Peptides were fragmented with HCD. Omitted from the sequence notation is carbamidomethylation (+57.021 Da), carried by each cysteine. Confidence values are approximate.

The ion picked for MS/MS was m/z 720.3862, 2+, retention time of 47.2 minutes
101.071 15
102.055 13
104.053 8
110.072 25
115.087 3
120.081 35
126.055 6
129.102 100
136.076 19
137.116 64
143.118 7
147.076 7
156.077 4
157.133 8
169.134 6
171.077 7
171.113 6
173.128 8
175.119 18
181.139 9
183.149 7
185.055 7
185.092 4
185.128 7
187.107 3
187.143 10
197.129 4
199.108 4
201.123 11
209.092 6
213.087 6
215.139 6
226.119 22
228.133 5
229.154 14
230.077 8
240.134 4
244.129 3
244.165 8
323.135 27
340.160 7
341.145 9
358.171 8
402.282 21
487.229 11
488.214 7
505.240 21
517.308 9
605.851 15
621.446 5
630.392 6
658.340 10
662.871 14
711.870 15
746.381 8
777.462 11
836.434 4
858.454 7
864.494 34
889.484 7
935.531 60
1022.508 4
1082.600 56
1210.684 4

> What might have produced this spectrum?
NDKFASFIDKVR (0.99)

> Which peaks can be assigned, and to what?
120.081 = F immonium, 175.119 = y1, 230.077 = b2, 340.160 = b3-H2O, 341.145 = b3-NH3, 358.171 = b3, 402.282 = y3, 487.229 = b4-H2O, 488.214 = b4-NH3, 505.240 = b4, 517.308 = y4, 605.851 = y10 2+, 630.392 = y5, 711.870 = precursor-NH3 2+, 777.462 = y6, 864.494 = y7, 935.531 = y8, 1082.600 = y9, 1210.684 = y10

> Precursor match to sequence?
We calculate m/z 720.3857, so the error is +0.7 ppm.